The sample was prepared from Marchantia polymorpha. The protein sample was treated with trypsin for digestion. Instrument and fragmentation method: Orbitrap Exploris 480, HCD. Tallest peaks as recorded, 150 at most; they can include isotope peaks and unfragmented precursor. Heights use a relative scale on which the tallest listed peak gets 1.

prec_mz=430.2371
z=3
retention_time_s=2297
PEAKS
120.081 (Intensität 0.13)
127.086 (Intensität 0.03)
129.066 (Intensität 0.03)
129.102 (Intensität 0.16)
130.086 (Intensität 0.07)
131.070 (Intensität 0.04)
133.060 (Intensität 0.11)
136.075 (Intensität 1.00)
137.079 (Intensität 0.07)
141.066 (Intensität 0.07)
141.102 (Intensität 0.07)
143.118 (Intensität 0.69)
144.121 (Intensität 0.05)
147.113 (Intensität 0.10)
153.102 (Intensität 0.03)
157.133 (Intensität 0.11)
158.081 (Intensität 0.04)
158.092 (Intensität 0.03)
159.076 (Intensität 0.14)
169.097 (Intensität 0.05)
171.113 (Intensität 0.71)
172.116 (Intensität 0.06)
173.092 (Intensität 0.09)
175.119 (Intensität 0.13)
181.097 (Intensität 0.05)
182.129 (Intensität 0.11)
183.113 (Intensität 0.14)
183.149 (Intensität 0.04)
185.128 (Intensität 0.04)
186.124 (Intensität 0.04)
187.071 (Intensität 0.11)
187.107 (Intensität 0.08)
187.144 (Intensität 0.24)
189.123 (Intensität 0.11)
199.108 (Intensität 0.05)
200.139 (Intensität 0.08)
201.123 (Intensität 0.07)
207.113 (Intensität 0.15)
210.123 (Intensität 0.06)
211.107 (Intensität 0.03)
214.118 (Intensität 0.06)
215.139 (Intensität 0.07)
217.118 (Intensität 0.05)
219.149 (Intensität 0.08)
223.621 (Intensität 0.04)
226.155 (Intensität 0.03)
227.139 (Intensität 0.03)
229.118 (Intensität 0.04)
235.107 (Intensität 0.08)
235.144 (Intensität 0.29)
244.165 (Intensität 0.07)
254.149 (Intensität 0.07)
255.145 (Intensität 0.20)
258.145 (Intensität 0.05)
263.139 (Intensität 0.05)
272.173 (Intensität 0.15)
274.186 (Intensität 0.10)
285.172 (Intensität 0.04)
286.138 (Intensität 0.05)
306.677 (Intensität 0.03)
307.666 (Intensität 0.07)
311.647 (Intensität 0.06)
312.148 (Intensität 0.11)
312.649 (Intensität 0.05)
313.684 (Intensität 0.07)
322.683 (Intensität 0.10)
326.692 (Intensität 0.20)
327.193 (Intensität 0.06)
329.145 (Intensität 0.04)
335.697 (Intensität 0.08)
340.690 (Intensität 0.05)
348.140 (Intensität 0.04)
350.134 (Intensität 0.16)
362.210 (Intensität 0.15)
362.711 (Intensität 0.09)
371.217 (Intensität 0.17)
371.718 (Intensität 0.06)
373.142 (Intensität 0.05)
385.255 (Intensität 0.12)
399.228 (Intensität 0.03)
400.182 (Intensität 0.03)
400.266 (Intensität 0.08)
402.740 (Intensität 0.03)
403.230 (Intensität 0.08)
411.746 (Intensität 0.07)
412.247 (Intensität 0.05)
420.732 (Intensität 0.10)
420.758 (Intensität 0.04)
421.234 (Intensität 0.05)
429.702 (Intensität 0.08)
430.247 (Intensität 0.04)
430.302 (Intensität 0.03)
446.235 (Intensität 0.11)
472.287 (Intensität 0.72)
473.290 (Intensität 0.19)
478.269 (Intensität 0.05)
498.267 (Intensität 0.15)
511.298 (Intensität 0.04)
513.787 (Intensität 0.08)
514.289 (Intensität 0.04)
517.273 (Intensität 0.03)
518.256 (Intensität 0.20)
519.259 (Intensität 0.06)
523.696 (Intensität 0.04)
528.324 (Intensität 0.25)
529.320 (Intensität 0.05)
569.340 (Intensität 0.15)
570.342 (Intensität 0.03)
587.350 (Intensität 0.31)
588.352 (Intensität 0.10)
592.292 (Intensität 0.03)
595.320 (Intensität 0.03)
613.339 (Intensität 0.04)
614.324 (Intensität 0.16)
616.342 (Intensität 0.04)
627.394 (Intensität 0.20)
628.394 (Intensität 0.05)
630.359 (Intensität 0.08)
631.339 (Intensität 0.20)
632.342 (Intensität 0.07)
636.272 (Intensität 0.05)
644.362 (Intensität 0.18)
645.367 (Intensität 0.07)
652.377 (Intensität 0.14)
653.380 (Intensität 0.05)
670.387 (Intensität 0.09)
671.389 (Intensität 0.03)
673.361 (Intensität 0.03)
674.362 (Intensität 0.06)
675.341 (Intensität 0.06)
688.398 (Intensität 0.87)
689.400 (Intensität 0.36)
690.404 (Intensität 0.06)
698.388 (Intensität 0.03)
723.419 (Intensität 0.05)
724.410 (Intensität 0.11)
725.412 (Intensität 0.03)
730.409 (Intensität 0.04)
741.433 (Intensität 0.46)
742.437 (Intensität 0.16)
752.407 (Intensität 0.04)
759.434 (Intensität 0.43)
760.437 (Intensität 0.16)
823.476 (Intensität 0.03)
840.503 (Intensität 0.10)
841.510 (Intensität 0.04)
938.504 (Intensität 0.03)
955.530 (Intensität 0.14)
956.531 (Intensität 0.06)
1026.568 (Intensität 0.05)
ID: VYADVNVQRPK
Reliability: 0.99
Modified residues: none; Monoisotopic mass: 1287.6935 Da; Precursor mass error: -3.1 ppm; Matched intensity: 26%; Backbone bonds with an ion: 10 of 10; Source protein: non-specific serine/threonine protein kinase (AXG93_1617s1020, A0A176W6M7); Position in protein: 94-104; Protein's organism: Marchantia polymorpha; Order not shown by the fragments: none
Fragment ions:
147.113  y1 +K
244.165  y2 +P
400.266  y3 +R
528.324  y4 +Q
627.394  y5 +V
741.433  y6 +N
371.217  y6 2+
840.503  y7 +V
420.758  y7 2+
955.530  y8 +D
478.269  y8 2+
1026.568  y9 +A
513.787  y9 2+
595.320  y10 2+ +Y
263.139  b2 +VY
129.102  y1-H2O
130.086  y1-NH3
226.155  y2-H2O
227.139  y2-NH3
511.298  y4-NH3
724.410  y6-NH3
823.476  y7-NH3
938.504  y8-NH3
235.144  a2
286.138  int(ADV)
329.145  int(DVN)
350.134  int(YAD)
400.182  int(ADVN)
136.075  imm Y
137.079  imm Y isotope
371.718  y6 2+ isotope
514.289  y9 2+ isotope
628.394  y5 isotope
725.412  y6-NH3 isotope
742.437  y6 isotope
841.510  y7 isotope
956.531  y8 isotope